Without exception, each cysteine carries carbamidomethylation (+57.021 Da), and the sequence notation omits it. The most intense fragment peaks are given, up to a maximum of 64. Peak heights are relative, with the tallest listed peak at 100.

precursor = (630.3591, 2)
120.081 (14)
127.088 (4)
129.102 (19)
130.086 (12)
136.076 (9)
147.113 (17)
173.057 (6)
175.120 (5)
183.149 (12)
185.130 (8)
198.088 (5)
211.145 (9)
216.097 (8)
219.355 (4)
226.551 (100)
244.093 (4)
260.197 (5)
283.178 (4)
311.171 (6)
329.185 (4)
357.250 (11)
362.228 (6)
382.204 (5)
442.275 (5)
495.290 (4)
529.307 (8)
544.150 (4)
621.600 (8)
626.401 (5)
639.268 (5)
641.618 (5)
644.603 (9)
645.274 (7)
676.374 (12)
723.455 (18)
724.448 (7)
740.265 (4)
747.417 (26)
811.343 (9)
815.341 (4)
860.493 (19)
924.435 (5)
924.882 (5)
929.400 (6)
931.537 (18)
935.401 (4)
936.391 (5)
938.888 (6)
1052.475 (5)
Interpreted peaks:
120.081	Imm-F
175.120	y1
198.088	b3-H2O
216.097	b3
311.171	b4-H2O
329.185	b4
382.204	b5-H2O
442.275	y4
495.290	b6-H2O
529.307	y5
676.374	y6
747.417	y7
860.493	y8
931.537	y9
Proposed sequence: GGTLALAFSPIGR - near certain
Chemical formula: C57H94N16O16
Precursor error: +0.2 ppm
Bond coverage: 8 of 12
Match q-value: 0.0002
Protein match: Uncharacterized protein (FOMPIDRAFT_1050779, S8E7H3)
Precursor neutral mass: 1258.704 Da

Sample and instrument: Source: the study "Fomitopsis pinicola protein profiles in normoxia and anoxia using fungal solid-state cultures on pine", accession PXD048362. Origin (species): Fomitopsis pinicola. Digested with trypsin. MS instrument: Orbitrap Exploris 480.